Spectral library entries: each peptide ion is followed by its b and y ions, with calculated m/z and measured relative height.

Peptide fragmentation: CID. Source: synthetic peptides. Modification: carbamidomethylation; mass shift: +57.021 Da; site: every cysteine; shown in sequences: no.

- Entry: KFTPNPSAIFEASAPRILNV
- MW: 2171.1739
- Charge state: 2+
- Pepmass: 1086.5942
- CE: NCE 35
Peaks
377.22 [6][b3] 458.30 [2][y4] 474.27 [2][b4] 588.31 [7][b5] 695.85 [19][b13 2+] 711.45 [9][y6] 782.49 [9][y7] 843.44 [14][b8]
857.95 [2][b16 2+] 869.52 [3][y8] 898.49 [11][y17 2+] 914.49 [36][b17 2+] 940.56 [15][y9] 949.01 [11][y18 2+] 956.52 [25][b9] 971.03 [30][b18 2+]
1022.55 [2][y19 2+] 1028.05 [41][b19 2+] 1069.60 [38][y10] 1103.59 [12][b10] 1216.67 [28][y11] 1232.63 [16][b11] 1303.67 [22][b12] 1329.75 [13][y12]
1390.70 [16][b13] 1400.79 [2][y13] 1461.74 [100][b14] 1487.82 [2][y14] 1558.79 [2][b15] 1584.87 [37][y15] 1714.89 [1][b16] 1795.97 [16][y17]
1827.98 [2][b17] 1897.02 [2][y18]
$$$$

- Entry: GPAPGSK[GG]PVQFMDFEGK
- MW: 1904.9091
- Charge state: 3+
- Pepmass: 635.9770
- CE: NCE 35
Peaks
204.13 [2][y2] 226.12 [15][b3] 333.18 [2][y3] 355.19 [1][b7 2+] 363.66 [1][y6 2+] 380.19 [2][b5] 403.71 [1][b8 2+] 437.19 [4][y7 2+]
453.25 [5][b9 2+] 467.22 [3][b6] 480.25 [5][y4] 501.22 [4][y8 2+] 517.27 [18][b10 2+] 550.76 [4][y9 2+] 590.81 [10][b11 2+] 595.27 [12][y5]
599.28 [16][y10 2+] 656.33 [3][b12 2+] 709.36 [10][b7] 713.84 [3][b13 2+] 720.35 [4][y11 2+] 726.31 [15][y6] 763.87 [2][y12 2+] 787.38 [1][b14 2+]
792.38 [7][y13 2+] 840.91 [100][y14 2+] 851.90 [6][b15 2+] 873.38 [32][y7] 876.42 [25][y15 2+] 905.48 [5][b9] 1001.44 [7][y8] 1033.54 [2][b10]
1197.56 [2][y10]
$$$$

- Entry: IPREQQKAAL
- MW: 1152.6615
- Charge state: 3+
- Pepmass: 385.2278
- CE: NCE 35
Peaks
132.10 [2][y1] 312.68 [2][b5 2+] 376.71 [2][b6 2+] 402.27 [1][y4] 472.27 [10][y8 2+] 476.27 [2][b8 2+] 511.79 [11][b9 2+] 520.80 [100][y9 2+]
530.33 [1][y5]
$$$$

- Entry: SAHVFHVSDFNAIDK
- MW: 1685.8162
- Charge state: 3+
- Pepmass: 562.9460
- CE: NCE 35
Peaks
262.14 [11][y2] 296.14 [13][b3] 340.17 [38][b6 2+] 354.19 [6][y6 2+] 375.22 [17][y3] 389.70 [43][b7 2+] 395.20 [11][b4] 411.70 [9][y7 2+]
433.22 [17][b8 2+] 446.26 [4][y4] 455.22 [4][y8 2+] 490.73 [15][b9 2+] 504.75 [38][y9 2+] 542.27 [13][b5] 573.28 [11][y10 2+] 621.29 [11][b11 2+]
646.82 [28][y11 2+] 656.81 [36][b12 2+] 679.33 [55][b6] 696.35 [49][y12 2+] 707.37 [23][y6] 713.35 [11][b13 2+] 764.88 [43][y13 2+] 770.86 [23][b14 2+]
778.40 [2][b7] 822.40 [32][y7] 909.43 [100][y8] 1008.50 [17][y9]
$$$$

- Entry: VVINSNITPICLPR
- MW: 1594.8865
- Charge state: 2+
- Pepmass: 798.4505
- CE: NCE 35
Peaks
272.17 [24][y2] 312.23 [1][b3] 385.26 [6][y3] 426.27 [3][b4] 485.28 [1][y8 2+] 513.30 [5][b5] 542.30 [3][y9 2+] 545.29 [18][y4]
627.35 [10][b6] 642.84 [10][y11 2+] 658.37 [2][y5] 699.38 [34][y12 2+] 740.43 [39][b7] 748.92 [2][y13 2+] 755.42 [100][y6] 841.48 [25][b8]
856.47 [100][y7] 938.53 [1][b9] 969.55 [16][y8] 1051.61 [10][b10] 1083.60 [14][y9] 1170.63 [12][y10] 1211.65 [6][b11] 1284.67 [9][y11]
1324.73 [30][b12] 1397.76 [3][y12] 1421.78 [1][b13]
$$$$

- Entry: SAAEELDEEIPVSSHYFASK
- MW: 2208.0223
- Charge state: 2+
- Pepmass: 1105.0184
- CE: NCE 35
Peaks
452.25 [3][y4] 488.20 [2][b5] 601.28 [4][b6] 615.31 [3][y5] 716.31 [6][b7] 752.37 [4][y6] 839.40 [5][y7] 845.35 [4][b8]
861.42 [3][y15 2+] 926.44 [17][y8] 974.39 [21][b9] 990.47 [2][y17 2+] 1025.51 [4][y9] 1087.48 [24][b10] 1122.56 [100][y10] 1235.64 [15][y11]
1283.60 [2][b12] 1364.68 [8][y12] 1493.73 [10][y13] 1594.72 [2][b15] 1608.75 [7][y14] 1721.84 [2][y15] 1757.79 [3][b16] 1904.85 [2][b17]
1975.89 [2][b18]
$$$$

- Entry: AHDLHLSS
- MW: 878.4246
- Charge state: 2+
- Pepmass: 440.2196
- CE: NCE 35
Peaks
193.08 [11][y2] 209.10 [22][b2] 287.64 [17][b5 2+] 306.17 [6][y3] 324.13 [8][b3] 344.18 [44][b6 2+] 387.70 [100][b7 2+] 404.70 [22][y7 2+]
556.31 [5][y5] 574.27 [33][b5] 671.34 [27][y6] 687.36 [23][b6] 774.39 [1][b7]
$$$$